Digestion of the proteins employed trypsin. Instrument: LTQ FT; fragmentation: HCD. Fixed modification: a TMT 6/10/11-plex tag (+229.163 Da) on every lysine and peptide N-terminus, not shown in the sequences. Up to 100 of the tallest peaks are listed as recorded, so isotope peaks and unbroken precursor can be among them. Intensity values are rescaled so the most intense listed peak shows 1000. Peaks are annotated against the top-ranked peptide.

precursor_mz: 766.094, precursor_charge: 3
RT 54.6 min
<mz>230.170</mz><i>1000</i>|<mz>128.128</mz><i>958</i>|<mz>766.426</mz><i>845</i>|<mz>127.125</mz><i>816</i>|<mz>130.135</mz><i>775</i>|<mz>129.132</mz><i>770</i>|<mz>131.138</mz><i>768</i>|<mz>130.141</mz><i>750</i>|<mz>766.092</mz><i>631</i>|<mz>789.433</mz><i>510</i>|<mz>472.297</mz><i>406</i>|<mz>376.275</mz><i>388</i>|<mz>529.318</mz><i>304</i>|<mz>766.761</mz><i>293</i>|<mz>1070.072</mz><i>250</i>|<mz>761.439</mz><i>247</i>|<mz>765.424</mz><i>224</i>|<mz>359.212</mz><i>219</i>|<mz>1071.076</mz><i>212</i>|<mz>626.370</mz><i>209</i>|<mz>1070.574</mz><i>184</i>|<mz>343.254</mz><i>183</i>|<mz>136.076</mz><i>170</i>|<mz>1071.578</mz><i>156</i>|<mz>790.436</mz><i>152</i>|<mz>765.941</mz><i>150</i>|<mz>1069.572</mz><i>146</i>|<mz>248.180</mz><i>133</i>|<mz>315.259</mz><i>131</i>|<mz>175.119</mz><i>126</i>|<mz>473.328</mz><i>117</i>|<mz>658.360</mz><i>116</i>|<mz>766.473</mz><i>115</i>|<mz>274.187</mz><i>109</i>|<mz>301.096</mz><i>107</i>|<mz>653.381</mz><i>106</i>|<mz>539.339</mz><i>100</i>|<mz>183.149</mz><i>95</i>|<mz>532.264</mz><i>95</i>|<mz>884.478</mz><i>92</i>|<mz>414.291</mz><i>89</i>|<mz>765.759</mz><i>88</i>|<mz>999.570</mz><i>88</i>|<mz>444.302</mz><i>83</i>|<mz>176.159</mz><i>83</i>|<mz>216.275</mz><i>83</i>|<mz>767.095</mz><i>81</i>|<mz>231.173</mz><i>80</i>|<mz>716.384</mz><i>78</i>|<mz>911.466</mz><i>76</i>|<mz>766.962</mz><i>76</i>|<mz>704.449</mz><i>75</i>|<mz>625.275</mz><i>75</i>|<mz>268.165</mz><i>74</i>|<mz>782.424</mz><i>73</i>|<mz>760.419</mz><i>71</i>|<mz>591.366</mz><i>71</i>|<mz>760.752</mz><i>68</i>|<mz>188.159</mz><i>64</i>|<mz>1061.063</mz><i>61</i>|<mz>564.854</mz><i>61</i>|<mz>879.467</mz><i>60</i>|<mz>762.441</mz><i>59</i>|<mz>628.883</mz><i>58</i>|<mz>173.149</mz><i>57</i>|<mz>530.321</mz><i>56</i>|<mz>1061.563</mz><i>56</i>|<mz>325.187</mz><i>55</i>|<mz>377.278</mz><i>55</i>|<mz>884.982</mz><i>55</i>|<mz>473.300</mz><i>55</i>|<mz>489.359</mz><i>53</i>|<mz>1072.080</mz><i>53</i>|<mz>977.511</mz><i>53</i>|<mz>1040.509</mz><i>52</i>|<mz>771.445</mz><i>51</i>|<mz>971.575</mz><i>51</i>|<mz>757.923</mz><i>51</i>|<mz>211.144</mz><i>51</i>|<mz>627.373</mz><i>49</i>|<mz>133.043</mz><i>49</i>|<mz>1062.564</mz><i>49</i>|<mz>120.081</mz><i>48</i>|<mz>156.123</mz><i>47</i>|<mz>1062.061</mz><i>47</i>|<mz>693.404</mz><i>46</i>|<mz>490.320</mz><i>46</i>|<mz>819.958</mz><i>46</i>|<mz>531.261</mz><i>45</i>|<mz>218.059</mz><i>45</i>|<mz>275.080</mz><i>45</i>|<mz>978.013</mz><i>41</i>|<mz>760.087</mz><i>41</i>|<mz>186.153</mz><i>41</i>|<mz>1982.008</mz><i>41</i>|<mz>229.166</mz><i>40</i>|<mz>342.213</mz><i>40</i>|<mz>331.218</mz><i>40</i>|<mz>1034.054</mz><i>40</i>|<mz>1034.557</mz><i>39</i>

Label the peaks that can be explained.
y1 +K (376.28); y2 +Y (539.34); y3 +N (653.38); y4 +E (782.42); y5 +Q(+0.98) (911.47); y6 +E (1040.51); y9(2+) +LKQ (819.96); y10(2+) +E (884.48); y12(2+) +AD (977.51); b1 +L (343.25); b2 +A (414.29); b3 +D (529.32); b4 +E (658.36); b5 +L (771.45); b6(2+) +K (564.85); b7(2+) +Q (628.88); b8(2+) +E (693.40); b9(2+) +Q(+0.98) (757.92); b11(2+) +EN (879.47); a1 (315.26); precursor-18(3+) (760.09); precursor-17(3+) (760.42); precursor(3+) (766.09); imm Y (136.08); whole tag (230.17); tag reporter (127.13); tag reporter (128.13); tag reporter (129.13); tag reporter (130.14); tag reporter (130.14); tag reporter (131.14); whole tag 13C (231.17); y1 13C (377.28); b3 13C (530.32); precursor-17(3+) 13C (760.75); precursor(3+) 13C (766.43); precursor(3+) 13C2 (766.76); precursor(3+) 13C3 (767.10); y10(2+) 13C (884.98); y12(2+) 13C (978.01)

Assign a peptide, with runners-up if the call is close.
LADELKQEQ(+0.98)ENYK, probability 0.99

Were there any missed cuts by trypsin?
Number missed: 1, directly after K6.

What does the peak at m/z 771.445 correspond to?
The annotation at m/z 771.445 is b5, which stands for the first 5 residues (LADEL), charge 1+.